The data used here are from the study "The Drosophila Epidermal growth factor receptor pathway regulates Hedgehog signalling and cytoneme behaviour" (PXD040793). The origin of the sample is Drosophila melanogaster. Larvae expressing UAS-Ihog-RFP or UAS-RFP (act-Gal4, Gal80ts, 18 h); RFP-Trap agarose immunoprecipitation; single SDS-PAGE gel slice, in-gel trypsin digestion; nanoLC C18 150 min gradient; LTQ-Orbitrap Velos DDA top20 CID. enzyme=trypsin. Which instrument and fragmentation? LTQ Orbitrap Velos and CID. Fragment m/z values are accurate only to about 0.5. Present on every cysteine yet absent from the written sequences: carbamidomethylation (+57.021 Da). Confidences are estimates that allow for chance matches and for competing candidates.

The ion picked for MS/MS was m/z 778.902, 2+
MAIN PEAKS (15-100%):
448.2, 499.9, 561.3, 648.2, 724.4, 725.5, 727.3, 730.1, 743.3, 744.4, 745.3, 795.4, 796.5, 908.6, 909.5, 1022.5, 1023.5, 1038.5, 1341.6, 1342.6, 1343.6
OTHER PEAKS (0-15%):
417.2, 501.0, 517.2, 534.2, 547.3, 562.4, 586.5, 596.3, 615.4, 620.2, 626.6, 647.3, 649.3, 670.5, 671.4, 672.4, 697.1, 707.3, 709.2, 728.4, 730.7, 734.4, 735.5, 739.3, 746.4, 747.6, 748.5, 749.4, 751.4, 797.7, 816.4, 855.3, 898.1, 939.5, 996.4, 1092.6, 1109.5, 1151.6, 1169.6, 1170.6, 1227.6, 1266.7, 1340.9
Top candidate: SQNGFN[+0.9840]IAYITTVK
Conf.: likely
Next best: SQN[+0.9840]GFNIAYITTVK, long shot
Localization is not certain.
From protein: Apolipophorins (apolpp, Q9V496)
Residues: 2253-2266
Protein's organism: Drosophila melanogaster
Precursor neutral mass: 1555.789 Da
Identified fragments for the first candidate: y4 at 448.2, b5-NH3 at 517.2, b5 at 534.2, y5 at 561.3, y5 isotope at 562.4, b6 at 649.3, y12++ at 671.4, y6-NH3 at 707.3, y6 at 724.4, y6 isotope at 725.5, y13++ at 735.5, y7 at 795.4, y7 isotope at 796.5, b8-NH3 at 816.4, y8 at 908.6, y8 isotope at 909.5, b9 at 996.4, y9 at 1023.5, b10-NH3 at 1092.6, b10 at 1109.5, y10 at 1170.6, y11 at 1227.6, y12 at 1341.6, y12 isotope at 1342.6